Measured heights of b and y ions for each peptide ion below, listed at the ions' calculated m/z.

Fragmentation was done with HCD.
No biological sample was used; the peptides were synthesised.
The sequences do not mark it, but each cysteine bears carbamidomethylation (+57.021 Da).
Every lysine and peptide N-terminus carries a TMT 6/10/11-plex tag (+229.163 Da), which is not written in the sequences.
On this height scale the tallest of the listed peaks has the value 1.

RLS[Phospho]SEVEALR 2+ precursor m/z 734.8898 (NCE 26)
(175.12 1.000) <y1>
(288.20 0.080) <y2>
(359.24 0.690) <y3>
(386.27 0.570) <b1>
(441.72 0.040) <b5++>
(488.28 0.120) <y4>
(491.25 0.020) <b6++>
(499.36 0.170) <b2>
(555.77 0.070) <b7++>
(587.35 0.330) <y5>
(591.29 0.120) <b8++>
(647.83 0.100) <b9++>
(716.39 0.100) <y6>
(803.43 0.410) <y7>
(882.43 0.060) <b5>
(970.42 0.050) <y8>
(981.50 0.030) <b6>
(1110.54 0.070) <b7>
(1294.66 0.080) <b9>

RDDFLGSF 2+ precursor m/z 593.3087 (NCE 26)
(166.09 0.390) <y1>
(253.12 0.280) <y2>
(310.14 0.110) <y3>
(382.20 0.170) <b4++>
(386.27 0.040) <b1>
(423.22 0.070) <y4>
(438.74 0.460) <b5++>
(467.25 0.390) <b6++>
(501.30 0.220) <b2>
(510.77 1.000) <b7++>
(570.29 0.330) <y5>
(616.33 0.510) <b3>
(763.39 0.100) <b4>
(876.48 0.280) <b5>
(933.50 0.320) <b6>
(1020.53 0.160) <b7>

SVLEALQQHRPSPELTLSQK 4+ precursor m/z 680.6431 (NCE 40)
(317.20 0.143) <b1>
(376.28 1.000) <y1>
(416.27 0.238) <b2>
(504.33 0.357) <y2>
(525.97 0.048) <b12+++>
(529.35 0.238) <b3>
(591.37 1.000) <y3>
(601.33 0.262) <b14+++>
(616.36 0.071) <y9++>
(639.02 0.048) <b15+++>
(658.40 0.595) <b4>
(696.40 0.190) <b10++>
(704.45 0.238) <y4>
(710.40 0.048) <b17+++>
(729.43 0.571) <b5>
(744.93 0.024) <b11++>
(788.44 0.143) <b12++>
(805.50 0.119) <y5>
(811.46 0.095) <y12++>
(842.52 0.214) <b6>
(875.49 0.048) <y13++>
(901.49 0.524) <b14++>
(958.03 0.071) <b15++>
(970.58 0.095) <b7>
(1008.56 0.048) <b16++>
(1098.64 0.048) <b8>

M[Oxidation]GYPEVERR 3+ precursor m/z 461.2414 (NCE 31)
(166.11 1.000) <y2++>
(175.12 0.320) <y1>
(230.63 0.030) <y3++>
(280.17 0.780) <y4++>
(331.22 0.070) <y2>
(377.21 0.050) <b1>
(393.22 0.240) <y6++>
(434.23 0.260) <b2>
(460.26 0.080) <y3>
(474.75 0.030) <y7++>
(503.26 0.310) <y8++>
(559.33 0.080) <y4>
(597.29 0.230) <b3>
(604.30 0.060) <b8++>
(688.37 0.040) <y5>
(785.43 0.060) <y6>
(823.39 0.080) <b5>
(1005.51 0.020) <y8>
(1051.50 0.070) <b7>

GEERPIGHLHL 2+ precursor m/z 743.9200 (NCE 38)
(269.16 1.000) <y2>
(287.19 0.065) <b1>
(382.24 0.113) <y3>
(416.23 0.161) <b2>
(456.26 0.048) <b6++>
(484.77 0.065) <b7++>
(519.30 0.032) <y4>
(545.28 0.194) <b3>
(553.30 0.532) <b8++>
(576.33 0.048) <y5>
(609.84 0.323) <b9++>
(678.37 0.387) <b10++>
(701.38 0.097) <b4>
(786.46 0.065) <y7>
(911.51 0.032) <b6>
(942.56 0.032) <y8>
(968.54 0.081) <b7>
(1071.61 0.065) <y9>
(1105.60 0.194) <b8>
(1200.65 0.048) <y10>
(1218.68 0.177) <b9>

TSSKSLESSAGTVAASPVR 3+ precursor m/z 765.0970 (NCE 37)
(175.12 0.428) <y1>
(331.22 0.143) <b1>
(371.24 0.143) <y3>
(431.77 0.143) <b4++>
(475.29 0.428) <b5++>
(531.83 0.428) <b6++>
(596.35 1.000) <b7++>
(600.35 0.428) <y6>
(639.87 0.428) <b8++>
(683.38 0.571) <b9++>
(699.41 0.286) <y7>
(718.90 0.428) <b10++>
(747.41 0.428) <b11++>
(797.94 0.714) <b12++>
(847.47 0.428) <b13++>
(857.48 0.428) <y9>
(882.99 0.428) <b14++>
(918.51 0.286) <b15++>
(928.52 0.286) <y10>
(962.03 0.143) <b16++>
(982.04 0.286) <y18++>
(1015.55 0.286) <y11>
(1060.09 0.143) <b18++>
(1102.59 0.428) <y12>
(1231.63 0.143) <y13>